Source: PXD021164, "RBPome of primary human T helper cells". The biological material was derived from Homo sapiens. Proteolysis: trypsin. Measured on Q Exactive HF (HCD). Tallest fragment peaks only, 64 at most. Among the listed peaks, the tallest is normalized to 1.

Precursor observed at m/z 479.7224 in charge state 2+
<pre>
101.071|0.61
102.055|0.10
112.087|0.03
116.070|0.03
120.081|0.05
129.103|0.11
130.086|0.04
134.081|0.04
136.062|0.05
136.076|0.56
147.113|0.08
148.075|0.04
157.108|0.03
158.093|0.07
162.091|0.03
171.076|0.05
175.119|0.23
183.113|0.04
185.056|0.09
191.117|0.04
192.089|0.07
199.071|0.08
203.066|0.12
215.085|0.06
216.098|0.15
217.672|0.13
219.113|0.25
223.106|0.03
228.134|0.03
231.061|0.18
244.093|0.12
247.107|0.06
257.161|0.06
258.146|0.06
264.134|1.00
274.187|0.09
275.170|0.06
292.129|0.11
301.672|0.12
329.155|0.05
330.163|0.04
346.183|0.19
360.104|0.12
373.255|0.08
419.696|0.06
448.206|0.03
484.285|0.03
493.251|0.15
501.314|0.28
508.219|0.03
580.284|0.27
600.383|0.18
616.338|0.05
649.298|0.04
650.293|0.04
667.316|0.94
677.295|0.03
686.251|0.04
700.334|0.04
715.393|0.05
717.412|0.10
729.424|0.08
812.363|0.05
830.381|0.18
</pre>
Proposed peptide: (cam)-AYSSFGGGR - strong, 85%
Formula: C41H59N13O14 | Explained intensity: 55% | Bond coverage: 6 of 8 | From protein: Eukaryotic translation initiation factor 4H (EIF4H, Q15056) | Residues: 11-19 | Neutral mass: 957.430 Da | Order taken from the database: none
Fragment assignments:
<pre>
101.071|0.61 = a1
102.055|0.10 = ?
112.087|0.03 = imm(R-17)
116.070|0.03 = ?
120.081|0.05 = imm(F)
129.103|0.11 = ?
130.086|0.04 = ?
134.081|0.04 = ?
136.062|0.05 = ?
136.076|0.56 = imm(Y)
147.113|0.08 = ?
148.075|0.04 = ?
157.108|0.03 = y1-18
158.093|0.07 = y1-17
162.091|0.03 = ?
171.076|0.05 = ?
175.119|0.23 = y1
183.113|0.04 = ?
185.056|0.09 = ?
191.117|0.04 = ?
192.089|0.07 = ?
199.071|0.08 = ?
203.066|0.12 = ?
215.085|0.06 = ?
216.098|0.15 = ?
217.672|0.13 = ?
219.113|0.25 = ?
223.106|0.03 = ?
228.134|0.03 = ?
231.061|0.18 = ?
244.093|0.12 = ?
247.107|0.06 = ?
257.161|0.06 = ?
258.146|0.06 = ?
264.134|1.00 = a2
274.187|0.09 = ?
275.170|0.06 = ?
292.129|0.11 = b2
301.672|0.12 = ?
329.155|0.05 = y4-17
330.163|0.04 = ?
346.183|0.19 = y4
360.104|0.12 = ?
373.255|0.08 = ?
419.696|0.06 = ?
448.206|0.03 = ?
484.285|0.03 = ?
493.251|0.15 = y5
501.314|0.28 = ?
508.219|0.03 = ?
580.284|0.27 = y6
600.383|0.18 = ?
616.338|0.05 = ?
649.298|0.04 = ?
650.293|0.04 = y7-17
667.316|0.94 = y7
677.295|0.03 = ?
686.251|0.04 = ?
700.334|0.04 = ?
715.393|0.05 = ?
717.412|0.10 = ?
729.424|0.08 = ?
812.363|0.05 = y8-18
830.381|0.18 = y8
</pre>